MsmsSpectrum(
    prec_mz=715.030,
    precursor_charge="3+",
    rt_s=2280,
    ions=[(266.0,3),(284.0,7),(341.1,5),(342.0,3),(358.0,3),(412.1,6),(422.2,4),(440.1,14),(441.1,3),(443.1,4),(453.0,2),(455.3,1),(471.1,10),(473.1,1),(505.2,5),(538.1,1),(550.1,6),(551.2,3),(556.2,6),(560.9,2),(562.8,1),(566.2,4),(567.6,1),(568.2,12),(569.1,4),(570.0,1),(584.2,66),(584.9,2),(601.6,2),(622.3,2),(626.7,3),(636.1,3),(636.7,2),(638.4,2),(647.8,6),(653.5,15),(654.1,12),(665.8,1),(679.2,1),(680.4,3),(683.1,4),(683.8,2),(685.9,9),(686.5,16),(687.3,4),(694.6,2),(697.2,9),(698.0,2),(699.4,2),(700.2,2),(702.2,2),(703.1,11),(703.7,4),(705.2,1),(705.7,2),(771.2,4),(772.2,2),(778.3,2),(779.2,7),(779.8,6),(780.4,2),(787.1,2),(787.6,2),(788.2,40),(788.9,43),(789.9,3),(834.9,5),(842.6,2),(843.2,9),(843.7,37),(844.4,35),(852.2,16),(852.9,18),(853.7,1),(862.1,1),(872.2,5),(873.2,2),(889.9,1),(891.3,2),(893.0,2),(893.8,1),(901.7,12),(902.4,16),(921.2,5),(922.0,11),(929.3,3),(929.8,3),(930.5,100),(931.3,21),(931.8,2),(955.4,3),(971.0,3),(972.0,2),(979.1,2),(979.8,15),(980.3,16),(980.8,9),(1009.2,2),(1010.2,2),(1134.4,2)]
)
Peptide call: SPVGVQPILNEHTFCVGMSK [near certain]
Modified residues: none; Elemental formula: C94H151N25O28S2; Theoretical neutral mass: 2142.0602 Da; Matched intensity: 31%; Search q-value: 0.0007
Fragment annotation: [(341.1, "b4+"), (440.1, "b5+"), (441.1, "b5+ isotope"), (568.2, "b6+ or b11++"), (654.1, "y18+++"), (778.3, "b8+"), (788.9, "y14++"), (852.2, "y15++ or b16-H2O++"), (902.4, "y16++"), (930.5, "y17++"), (955.4, "b18++"), (980.3, "y18++")]

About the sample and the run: Sample source (organism): Homo sapiens. The peptides come from proteins digested with trypsin. Measured on LTQ Orbitrap Velos. Fragment masses are of low resolution, good to about 0.5 m/z.